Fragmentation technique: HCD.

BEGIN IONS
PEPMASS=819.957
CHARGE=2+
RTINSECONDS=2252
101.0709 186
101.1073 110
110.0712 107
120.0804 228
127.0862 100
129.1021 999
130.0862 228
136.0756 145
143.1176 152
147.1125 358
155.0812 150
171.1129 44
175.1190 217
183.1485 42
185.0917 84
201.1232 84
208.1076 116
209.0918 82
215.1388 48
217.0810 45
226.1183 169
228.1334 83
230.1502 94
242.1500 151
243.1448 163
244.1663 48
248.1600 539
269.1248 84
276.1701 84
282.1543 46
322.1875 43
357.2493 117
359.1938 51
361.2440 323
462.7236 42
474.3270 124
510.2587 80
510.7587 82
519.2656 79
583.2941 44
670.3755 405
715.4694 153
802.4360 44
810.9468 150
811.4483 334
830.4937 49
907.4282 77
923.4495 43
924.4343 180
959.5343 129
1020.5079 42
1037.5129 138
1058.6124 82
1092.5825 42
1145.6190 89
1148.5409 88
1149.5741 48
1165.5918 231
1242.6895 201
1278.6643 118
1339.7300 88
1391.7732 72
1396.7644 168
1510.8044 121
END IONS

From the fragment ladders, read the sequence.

For the precursor at m/z 819.957 in charge state 2+, the neutral mass is 1637.899 Da.

From the C-terminus, the y series, with water plus one proton (19.018) as its origin:
y1 147.1125: +128.0947 = K
y2 248.1600: +101.0475 = T
y3 361.2440: +113.0840 = L/I
y4 474.3270: +113.0830 = L/I
y6 715.4694: +241.1424 = a gap, perhaps L/I + Q
y7 830.4937: +115.0243 = D
y8 959.5343: +129.0406 = E
y9 1058.6124: +99.0781 = V
y11 1242.6895: +184.0771 = a gap, perhaps P + S
y13 1396.7644: +154.0749 = a gap, perhaps G + P
y14 1510.8044: +114.0400 = N
MH+ minus the last y ion: 128.10 = K

b ions: N-terminus first, starting mass one proton (1.007):
b2 243.1448: +242.1375 = a gap, perhaps E + L/I, or K + N
b? 924.4343: +681.2895 = a gap that this step does not resolve
b? 1165.5918: +241.1575 = a gap, perhaps L/I + Q
b? 1278.6643: +113.0725 = L/I
Whole peptide (MH+, less water) minus the last b ion: 342.23 = a gap that this step does not resolve

Combined: KN(154.0749 Da)(184.0771 Da)VED(241.1575 Da)LLTK. These steps give only the mass of each gap. Leu and Ile weigh the same, so both are written L.

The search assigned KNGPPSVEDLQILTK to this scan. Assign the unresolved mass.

Gap 154.0749 -> GP (154.074)
Gap 184.0771 -> PS (184.085)
Gap 241.1575 -> LQ (241.143)
Its calculated mass is 1637.899 Da, and the precursor gives 1637.899.

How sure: firm
Ion assignments:
147.1125 y1
248.1600 y2
361.2440 y3
474.3270 y4
715.4694 y6
830.4937 y7
959.5343 y8
1058.6124 y9
1242.6895 y11
670.3755 y12^2
1396.7644 y13
1510.8044 y14
243.1448 b2
924.4343 b9
462.7236 b9^2
519.2656 b10^2
1165.5918 b11
583.2941 b11^2
1278.6643 b12
129.1021 y1-H2O
130.0862 y1-NH3
230.1502 y2-H2O
226.1183 b2-NH3
282.1543 b3-H2O
510.2587 b10-H2O^2
101.1073 a1
810.9468 parent-H2O^2
811.4483 parent-NH3^2
127.0862 int GP-CO
155.0812 int GP
185.0917 int PS
215.1388 int LT
242.1500 int LQ
269.1248 int NGP
101.0709 imm Q
510.7587 b10-H2O^2 M+1